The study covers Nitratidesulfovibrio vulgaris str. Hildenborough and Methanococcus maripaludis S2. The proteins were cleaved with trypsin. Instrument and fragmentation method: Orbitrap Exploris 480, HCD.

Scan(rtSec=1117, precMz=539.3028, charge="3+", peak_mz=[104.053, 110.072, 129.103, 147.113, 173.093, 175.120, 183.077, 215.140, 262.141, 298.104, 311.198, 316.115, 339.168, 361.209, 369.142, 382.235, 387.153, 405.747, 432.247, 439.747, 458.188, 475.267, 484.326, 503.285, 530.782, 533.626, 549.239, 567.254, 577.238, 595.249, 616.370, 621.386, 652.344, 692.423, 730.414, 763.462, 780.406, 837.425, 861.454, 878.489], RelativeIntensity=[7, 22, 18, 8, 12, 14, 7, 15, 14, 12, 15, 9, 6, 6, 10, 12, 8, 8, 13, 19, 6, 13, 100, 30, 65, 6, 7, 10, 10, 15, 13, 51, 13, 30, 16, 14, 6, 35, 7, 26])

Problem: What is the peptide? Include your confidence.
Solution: KGDKIVNMNIAAVDK - 99%

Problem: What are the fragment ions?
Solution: 104.05 imm. M | 129.10 y_1-H2O | 147.11 y_1 | 262.14 y_2 | 361.21 y_3 | 432.25 y_4 | 503.29 y_5 | 533.63 precursor-NH3+++ | 616.37 y_6 | 730.41 y_7 | 861.45 y_8